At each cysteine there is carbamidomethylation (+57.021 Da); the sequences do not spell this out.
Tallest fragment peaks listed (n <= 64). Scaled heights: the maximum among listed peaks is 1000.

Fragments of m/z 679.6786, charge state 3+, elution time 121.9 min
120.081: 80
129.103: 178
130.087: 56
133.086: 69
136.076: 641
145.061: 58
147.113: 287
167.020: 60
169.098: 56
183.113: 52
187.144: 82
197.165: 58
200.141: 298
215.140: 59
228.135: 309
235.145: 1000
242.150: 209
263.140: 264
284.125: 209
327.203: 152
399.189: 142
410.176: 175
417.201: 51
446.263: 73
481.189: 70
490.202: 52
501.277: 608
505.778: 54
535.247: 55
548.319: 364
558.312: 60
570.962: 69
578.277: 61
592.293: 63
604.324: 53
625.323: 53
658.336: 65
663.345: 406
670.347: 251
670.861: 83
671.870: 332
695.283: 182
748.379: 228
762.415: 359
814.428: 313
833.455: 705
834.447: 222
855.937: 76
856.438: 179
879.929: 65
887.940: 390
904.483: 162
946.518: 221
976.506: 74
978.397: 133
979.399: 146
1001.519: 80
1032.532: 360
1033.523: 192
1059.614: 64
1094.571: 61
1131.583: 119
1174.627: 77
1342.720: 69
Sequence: YVM(ox)GNNPADLLAVDSRTGK
Reliability: high, 99%
Mods: oxidation on M3
Mass error: +7.0 ppm
Intensity explained: 57%
Bond coverage: 12 of 18
Peak assignments:
120.081: 80 "?"
129.103: 178 "y(1)-H2O"
130.087: 56 "y(1)-NH3"
133.086: 69 "?"
136.076: 641 "immonium Y"
145.061: 58 "?"
147.113: 287 "y(1)"
167.020: 60 "?"
169.098: 56 "internal-PA"
183.113: 52 "?"
187.144: 82 "?"
197.165: 58 "?"
200.141: 298 "?"
215.140: 59 "?"
228.135: 309 "?"
235.145: 1000 "a(2)"
242.150: 209 "?"
263.140: 264 "b(2)"
284.125: 209 "internal-PAD"
327.203: 152 "?"
399.189: 142 "?"
410.176: 175 "b(3)"
417.201: 51 "?"
446.263: 73 "?"
481.189: 70 "?"
490.202: 52 "?"
501.277: 608 "?"
505.778: 54 "?"
535.247: 55 "?"
548.319: 364 "y(5)"
558.312: 60 "?"
570.962: 69 "?"
578.277: 61 "?"
592.293: 63 "y(17)+++"
604.324: 53 "?"
625.323: 53 "y(18)+++"
658.336: 65 "?"
663.345: 406 "y(6)"
670.347: 251 "?"
670.861: 83 "?"
671.870: 332 "y(13)++"
695.283: 182 "b(6)"
748.379: 228 "?"
762.415: 359 "y(7)"
814.428: 313 "y(16)++"
833.455: 705 "y(8)"
834.447: 222 "?"
855.937: 76 "?"
856.438: 179 "?"
879.929: 65 "?"
887.940: 390 "y(17)++"
904.483: 162 "?"
946.518: 221 "y(9)"
976.506: 74 "?"
978.397: 133 "b(9)"
979.399: 146 "b(9) 13C"
1001.519: 80 "?"
1032.532: 360 "?"
1033.523: 192 "?"
1059.614: 64 "y(10)"
1094.571: 61 "?"
1131.583: 119 "?"
1174.627: 77 "y(11)"
1342.720: 69 "y(13)"

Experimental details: Derived from Homo sapiens. The sample: material: colorectal tissue, microdissected cells (FFPE); clinical group: normal mucosa. Digestion of the proteins employed trypsin. Dissociation method: HCD.